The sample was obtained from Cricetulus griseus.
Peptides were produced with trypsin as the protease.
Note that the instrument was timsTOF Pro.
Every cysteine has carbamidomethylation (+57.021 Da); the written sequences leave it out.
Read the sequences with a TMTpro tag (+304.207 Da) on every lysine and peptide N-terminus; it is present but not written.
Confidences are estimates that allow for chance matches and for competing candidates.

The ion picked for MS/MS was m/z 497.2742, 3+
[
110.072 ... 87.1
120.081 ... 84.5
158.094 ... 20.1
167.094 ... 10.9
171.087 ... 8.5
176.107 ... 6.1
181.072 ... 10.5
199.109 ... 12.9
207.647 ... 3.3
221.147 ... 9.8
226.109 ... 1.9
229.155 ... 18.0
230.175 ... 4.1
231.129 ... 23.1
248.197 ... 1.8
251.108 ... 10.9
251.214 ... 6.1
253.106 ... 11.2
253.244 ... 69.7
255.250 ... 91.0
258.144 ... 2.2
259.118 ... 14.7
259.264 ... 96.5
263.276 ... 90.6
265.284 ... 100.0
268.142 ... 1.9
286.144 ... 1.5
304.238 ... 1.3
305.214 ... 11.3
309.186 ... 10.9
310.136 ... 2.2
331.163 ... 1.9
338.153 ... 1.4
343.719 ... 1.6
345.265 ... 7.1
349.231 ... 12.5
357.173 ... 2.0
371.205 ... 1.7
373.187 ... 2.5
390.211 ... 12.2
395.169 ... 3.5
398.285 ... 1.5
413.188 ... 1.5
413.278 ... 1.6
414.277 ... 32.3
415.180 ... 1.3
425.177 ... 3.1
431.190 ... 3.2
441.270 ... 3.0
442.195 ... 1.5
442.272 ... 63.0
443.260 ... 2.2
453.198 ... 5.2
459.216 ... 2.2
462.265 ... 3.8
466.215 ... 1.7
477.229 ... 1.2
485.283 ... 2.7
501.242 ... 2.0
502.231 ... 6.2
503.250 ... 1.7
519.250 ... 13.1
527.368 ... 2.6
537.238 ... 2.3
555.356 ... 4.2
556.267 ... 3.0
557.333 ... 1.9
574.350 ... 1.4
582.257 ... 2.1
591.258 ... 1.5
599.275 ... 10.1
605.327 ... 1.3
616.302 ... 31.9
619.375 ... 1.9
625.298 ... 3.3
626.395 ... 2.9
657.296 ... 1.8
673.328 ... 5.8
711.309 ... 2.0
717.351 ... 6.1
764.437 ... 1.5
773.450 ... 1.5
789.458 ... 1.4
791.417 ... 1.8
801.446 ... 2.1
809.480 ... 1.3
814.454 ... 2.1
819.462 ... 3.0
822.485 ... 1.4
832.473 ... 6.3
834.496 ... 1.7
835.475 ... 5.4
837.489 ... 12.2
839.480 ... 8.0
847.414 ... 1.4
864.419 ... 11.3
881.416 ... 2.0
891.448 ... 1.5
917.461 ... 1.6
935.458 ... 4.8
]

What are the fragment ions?
mz,ion
110.07,immonium H
120.08,immonium F
158.09,y(1)-NH3
305.21,cleaved tag
373.19,y(3)-NH3
390.21,y(3)
414.28,a(1)
415.18,internal TPES
442.20,internal PESQ
442.27,b(1)
501.24,y(4)-H2O
502.23,y(4)-NH3
519.25,y(4)
527.37,a(2)
555.36,b(2)
599.28,y(5)-NH3
616.30,y(5)
626.40,b(3)
717.35,y(6)
864.42,y(7)
935.46,y(8)

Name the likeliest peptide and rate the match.
* HIAFTPESQR (confident, 99%)

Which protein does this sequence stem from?
Serine/threonine-protein phosphatase 6 regulatory subunit 3 isoform X1 (Ppp6r3, A0A9J7JKW5), residues 627 to 636.

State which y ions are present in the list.
y3, y4, y5, y6, y7 and y8.

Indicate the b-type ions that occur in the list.
b1, b2 and b3.